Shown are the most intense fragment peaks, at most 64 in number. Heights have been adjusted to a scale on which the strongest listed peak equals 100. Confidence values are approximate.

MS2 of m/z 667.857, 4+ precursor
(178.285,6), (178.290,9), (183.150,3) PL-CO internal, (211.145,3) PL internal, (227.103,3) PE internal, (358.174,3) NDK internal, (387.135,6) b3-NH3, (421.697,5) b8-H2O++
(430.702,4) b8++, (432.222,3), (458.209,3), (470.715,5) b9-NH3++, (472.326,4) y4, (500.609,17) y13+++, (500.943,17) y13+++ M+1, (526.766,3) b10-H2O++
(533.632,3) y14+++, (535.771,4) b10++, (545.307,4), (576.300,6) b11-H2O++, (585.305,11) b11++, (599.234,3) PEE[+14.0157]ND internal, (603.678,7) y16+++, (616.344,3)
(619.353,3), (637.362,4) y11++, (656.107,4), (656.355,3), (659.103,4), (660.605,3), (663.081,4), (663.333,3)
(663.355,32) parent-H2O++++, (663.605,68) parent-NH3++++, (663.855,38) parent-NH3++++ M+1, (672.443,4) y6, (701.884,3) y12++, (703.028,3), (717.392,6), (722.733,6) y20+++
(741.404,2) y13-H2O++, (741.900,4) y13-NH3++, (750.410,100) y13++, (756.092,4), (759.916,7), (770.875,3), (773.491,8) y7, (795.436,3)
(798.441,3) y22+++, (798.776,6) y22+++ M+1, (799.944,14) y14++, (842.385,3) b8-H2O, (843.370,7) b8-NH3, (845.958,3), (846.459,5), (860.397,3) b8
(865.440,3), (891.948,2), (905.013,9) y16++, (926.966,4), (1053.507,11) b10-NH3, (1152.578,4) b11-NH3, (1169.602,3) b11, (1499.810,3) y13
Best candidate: QM[+15.9949]QVGGKDPLVPEE[+14.0157]NDKTTVIALR 25% or QM[+15.9949]QVGGKDPLVPEEND[+14.0157]KTTVIALR 10%
Precursor neutral mass: 2667.399 Da

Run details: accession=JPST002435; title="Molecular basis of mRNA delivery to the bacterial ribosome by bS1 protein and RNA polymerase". The sample was obtained from Escherichia coli. Sample conditions: fraction: peptide SEC fraction 7. Protease for the digest: trypsin. The instrument in this experiment was Orbitrap Fusion Lumos; ions were fragmented by HCD.